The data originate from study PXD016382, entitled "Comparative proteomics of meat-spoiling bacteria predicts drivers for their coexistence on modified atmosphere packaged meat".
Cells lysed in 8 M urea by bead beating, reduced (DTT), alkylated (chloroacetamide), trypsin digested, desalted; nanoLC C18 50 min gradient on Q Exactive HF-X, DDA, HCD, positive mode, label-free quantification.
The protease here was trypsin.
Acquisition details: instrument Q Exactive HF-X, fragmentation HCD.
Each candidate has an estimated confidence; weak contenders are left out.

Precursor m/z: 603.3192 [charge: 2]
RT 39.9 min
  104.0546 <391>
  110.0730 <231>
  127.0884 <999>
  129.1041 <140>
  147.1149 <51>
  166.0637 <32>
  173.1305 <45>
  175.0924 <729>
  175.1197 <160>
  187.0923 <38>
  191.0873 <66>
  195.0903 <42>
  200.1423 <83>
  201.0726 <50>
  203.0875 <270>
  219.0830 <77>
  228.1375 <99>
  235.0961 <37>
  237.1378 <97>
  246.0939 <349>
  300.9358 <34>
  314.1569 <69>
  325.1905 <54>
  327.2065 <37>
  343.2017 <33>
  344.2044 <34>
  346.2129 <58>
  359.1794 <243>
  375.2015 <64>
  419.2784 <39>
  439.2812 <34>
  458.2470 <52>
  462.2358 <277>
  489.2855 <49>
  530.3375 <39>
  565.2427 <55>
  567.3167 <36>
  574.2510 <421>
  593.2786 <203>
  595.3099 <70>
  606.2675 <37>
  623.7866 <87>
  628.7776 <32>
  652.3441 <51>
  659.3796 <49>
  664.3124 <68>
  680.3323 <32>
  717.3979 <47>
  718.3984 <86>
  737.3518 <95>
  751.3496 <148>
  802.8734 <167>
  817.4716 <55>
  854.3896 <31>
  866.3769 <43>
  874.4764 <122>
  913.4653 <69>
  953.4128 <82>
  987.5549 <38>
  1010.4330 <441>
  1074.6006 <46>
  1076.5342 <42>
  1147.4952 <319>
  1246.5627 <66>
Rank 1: MSLSQEALAQK
Certainty: fairly high
Formula: C50H88N14O18S | Calculated monoisotopic mass: 1204.6122 Da | Mass error: +9.7 ppm | Explained intensity: 16%
Ion assignments: immonium M 104.0546, y1-H2O 129.1041, y1 147.1149, a2 191.0873, b2-H2O 201.0726, b2 219.0830, b3-H2O 314.1569, y3 346.2129, y5 530.3375, y6 659.3796, y8 874.4764, b9-H2O 913.4653, y9 987.5549, y10 1074.6006
Probably co-isolated: AMMNIVHGSDSAMSAER [z=3] - y1 175.1197, b2 203.0875, y3 375.2015, y4 462.2358, y5 593.2786, y7 751.3496, y8 866.3769, y9 953.4128, y10 1010.4330, y11 1147.4952, y12 1246.5627